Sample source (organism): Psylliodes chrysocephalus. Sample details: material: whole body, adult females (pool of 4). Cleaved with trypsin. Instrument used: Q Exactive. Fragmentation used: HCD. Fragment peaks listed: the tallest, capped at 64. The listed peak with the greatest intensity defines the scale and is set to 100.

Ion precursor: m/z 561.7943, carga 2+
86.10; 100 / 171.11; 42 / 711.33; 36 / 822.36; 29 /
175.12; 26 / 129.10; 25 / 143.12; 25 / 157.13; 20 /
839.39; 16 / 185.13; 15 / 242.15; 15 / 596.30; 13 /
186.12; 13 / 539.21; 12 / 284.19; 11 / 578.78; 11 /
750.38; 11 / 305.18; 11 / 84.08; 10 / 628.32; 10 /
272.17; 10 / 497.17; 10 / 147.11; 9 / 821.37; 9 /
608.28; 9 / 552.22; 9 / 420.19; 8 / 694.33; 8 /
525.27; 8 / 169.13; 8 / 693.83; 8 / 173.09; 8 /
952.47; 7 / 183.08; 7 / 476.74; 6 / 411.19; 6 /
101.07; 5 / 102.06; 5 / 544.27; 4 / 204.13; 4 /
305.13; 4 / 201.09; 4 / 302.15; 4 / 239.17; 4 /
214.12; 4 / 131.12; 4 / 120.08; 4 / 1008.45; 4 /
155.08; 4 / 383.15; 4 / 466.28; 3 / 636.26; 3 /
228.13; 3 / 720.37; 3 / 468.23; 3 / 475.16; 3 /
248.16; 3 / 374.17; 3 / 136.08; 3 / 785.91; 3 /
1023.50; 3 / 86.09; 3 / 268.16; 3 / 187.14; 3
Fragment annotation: 84.08 -> immonium K-NH3, 86.10 -> immonium L/I, 101.07 -> immonium Q, 129.10 -> y1-H2O+, 136.08 -> immonium Y, 143.12 -> a2+, 147.11 -> y1+, 157.13 -> internal AI-CO, 171.11 -> b2+, 185.13 -> internal AI, 186.12 -> y2-H2O+, 204.13 -> y2+, 242.15 -> internal IQ, 284.19 -> b3+, 305.18 -> y3+, 411.19 -> y8-H2O++, 420.19 -> y8++, 468.23 -> y9-NH3++, 476.74 -> y9++, 525.27 -> y5+, 596.30 -> y6+, 711.33 -> y7+, 821.37 -> y8-H2O+, 822.36 -> y8-NH3+, 839.39 -> y8+, 952.47 -> y9+, 1023.50 -> y10+
Potential peptides:
1) VAIQN[Deamidated]AGYTGK - 0.99
Elemental formula: C49H79N13O17
Bonds covered: 9 of 10
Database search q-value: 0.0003
Source protein: Enolase (PSYICH_LOCUS12029, A0A9P0GK15)
Taxon: Psylliodes chrysocephalus
Precursor neutral mass: 1121.574 Da
Residues the ladder does not order: G7-Y8